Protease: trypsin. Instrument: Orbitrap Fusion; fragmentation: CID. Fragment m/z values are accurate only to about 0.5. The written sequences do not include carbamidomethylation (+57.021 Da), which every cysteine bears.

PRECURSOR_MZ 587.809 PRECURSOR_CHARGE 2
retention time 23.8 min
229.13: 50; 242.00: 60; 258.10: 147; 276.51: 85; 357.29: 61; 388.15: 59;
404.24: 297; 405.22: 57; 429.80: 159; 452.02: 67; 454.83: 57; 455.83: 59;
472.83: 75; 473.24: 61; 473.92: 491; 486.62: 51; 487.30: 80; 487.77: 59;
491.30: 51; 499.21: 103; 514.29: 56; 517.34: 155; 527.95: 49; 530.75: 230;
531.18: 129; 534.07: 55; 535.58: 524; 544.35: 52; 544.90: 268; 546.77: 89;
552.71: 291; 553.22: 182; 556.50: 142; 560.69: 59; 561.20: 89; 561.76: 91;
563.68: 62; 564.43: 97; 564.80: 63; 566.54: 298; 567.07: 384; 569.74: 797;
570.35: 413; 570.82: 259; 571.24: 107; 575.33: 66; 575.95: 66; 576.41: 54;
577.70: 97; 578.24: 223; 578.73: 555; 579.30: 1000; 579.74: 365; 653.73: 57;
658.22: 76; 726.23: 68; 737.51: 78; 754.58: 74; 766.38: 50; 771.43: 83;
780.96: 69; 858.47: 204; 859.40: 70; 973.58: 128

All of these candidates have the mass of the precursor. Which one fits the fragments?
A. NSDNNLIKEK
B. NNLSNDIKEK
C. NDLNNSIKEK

Choose A, NSDNNLIKEK. Matched b and y ion counts: 12 for A, 9 for B and 9 for C.

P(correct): 0.99
Peak assignments: y(2)-H2O 258.10, y(3) 404.24, y(3)+i 405.22, y(7)²⁺ 429.80, y(8)²⁺ 487.30, y(4) 517.34, y(9)²⁺ 530.75, precursor-H2O²⁺ 578.73, b(6) 658.22, b(7) 771.43, y(7) 858.47, y(7)+i 859.40, y(8) 973.58